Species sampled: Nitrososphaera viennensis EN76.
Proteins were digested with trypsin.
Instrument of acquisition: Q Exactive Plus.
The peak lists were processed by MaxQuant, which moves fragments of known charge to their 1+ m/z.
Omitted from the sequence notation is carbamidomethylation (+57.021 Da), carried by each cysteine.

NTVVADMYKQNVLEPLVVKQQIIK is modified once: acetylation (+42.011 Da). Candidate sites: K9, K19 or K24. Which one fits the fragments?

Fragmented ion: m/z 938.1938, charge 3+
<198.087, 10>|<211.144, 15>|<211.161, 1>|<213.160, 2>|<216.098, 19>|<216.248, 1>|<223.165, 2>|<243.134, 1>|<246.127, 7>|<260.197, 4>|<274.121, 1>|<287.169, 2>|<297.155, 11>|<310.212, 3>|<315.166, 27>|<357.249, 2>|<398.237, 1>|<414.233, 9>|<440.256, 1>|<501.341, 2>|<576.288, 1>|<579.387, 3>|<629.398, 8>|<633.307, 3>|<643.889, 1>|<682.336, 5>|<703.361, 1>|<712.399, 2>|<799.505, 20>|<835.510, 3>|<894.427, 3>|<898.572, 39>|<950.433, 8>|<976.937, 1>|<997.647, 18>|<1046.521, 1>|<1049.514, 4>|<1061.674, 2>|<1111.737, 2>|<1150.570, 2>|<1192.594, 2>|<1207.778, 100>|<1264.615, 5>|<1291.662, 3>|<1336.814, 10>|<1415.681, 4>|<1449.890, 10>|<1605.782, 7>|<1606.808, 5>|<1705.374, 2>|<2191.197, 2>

The modification is assigned to K19: NTVVADMYKQNVLEPLVVK[+42.0106]QQIIK. y2 at 260.197, y4 at 501.341 and y5 at 629.398 can be matched with the modification on K19, but not with it on K24. The observation of y6 at 799.505, y7 at 898.572 and y10 at 1207.778 is consistent with K19 and inconsistent with K9.

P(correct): 90%
Explained peaks: b2-H2O = 198.087 | int(PL) = 211.144 | int(VL) = 213.160 | b2 = 216.098 | int(LE) = 243.134 | y2 = 260.197 | a3 = 287.169 | b3-H2O = 297.155 | int(PLV) = 310.212 | b3 = 315.166 | int(VK[+42.0106]Q) = 398.237 | b4 = 414.233 | y4 = 501.341 | int(PLVVK[+42.0106]) = 579.387 | y5 = 629.398 | b12(2+) = 682.336 | y6 = 799.505 | y7 = 898.572 | y8 = 997.647 | b10 = 1150.570 | y10 = 1207.778 | b11 = 1264.615 | y11 = 1336.814 | y12 = 1449.890 | b14 = 1605.782